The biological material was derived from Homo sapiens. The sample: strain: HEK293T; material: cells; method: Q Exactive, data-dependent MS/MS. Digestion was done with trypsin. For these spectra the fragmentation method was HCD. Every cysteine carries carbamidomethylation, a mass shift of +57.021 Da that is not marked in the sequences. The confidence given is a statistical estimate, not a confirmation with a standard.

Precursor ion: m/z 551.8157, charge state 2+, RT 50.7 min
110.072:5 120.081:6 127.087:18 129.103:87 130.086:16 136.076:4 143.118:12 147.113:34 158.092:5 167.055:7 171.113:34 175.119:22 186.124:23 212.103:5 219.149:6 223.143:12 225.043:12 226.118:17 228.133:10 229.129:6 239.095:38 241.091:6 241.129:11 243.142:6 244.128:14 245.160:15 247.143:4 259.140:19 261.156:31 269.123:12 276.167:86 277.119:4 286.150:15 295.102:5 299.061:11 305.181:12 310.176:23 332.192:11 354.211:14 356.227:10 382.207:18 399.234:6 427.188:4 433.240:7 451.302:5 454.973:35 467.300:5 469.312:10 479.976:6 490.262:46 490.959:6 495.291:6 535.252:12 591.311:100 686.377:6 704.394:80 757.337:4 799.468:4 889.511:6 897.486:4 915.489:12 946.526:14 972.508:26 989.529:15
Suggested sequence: [+43.0058]-LGGKLTGTANK (90%); or LGGK[+43.0058]LTGTANK (10%)
Mods: carbamylation on the N-terminus
Chemical formula: C46H83N15O16
Monoisotopic mass: 1101.6142 Da
Error: +2.4 ppm
Measured neutral mass: 1101.617 Da
Order taken from the database: G3-K4
Assignments (best match):
129.103  a1
130.086  y1-17
147.113  y1
186.124  a2
243.142  a3
244.128  y2-17
261.156  y2
332.192  y3
356.227  int(GGKL)
382.207  b4-17
399.234  b4
433.240  y4
490.262  y5
495.291  b5-17
591.311  y6
686.377  y7-18
704.394  y7
889.511  y9
946.526  y10